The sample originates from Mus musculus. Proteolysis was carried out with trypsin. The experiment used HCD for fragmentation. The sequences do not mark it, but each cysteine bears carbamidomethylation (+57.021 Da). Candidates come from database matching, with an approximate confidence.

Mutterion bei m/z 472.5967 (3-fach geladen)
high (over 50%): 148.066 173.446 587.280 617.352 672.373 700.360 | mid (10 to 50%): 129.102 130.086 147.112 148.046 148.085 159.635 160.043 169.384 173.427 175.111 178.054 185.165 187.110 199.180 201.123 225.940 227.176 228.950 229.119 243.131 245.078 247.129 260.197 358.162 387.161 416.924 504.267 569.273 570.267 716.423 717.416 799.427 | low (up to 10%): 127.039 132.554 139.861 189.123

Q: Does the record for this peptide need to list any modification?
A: None to report.

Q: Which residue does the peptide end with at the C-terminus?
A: K, that is, lysine.

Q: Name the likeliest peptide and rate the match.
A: DRDISLVIEDLK, 0.99

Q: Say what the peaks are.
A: y5 = 617.35, b6 = 700.36, b5 = 587.28, b5-H2O = 569.27, internal-IED = 358.16, y2 = 260.20, b3 = 387.16, y4 = 504.27, y6 = 716.42, y1 = 147.11, b7 = 799.43, y1-H2O = 129.10, y1-NH3 = 130.09

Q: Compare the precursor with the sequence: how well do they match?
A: Expected m/z 472.5962; deviation +1.1 ppm.

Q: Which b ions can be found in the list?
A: b3, b5, b6 and b7.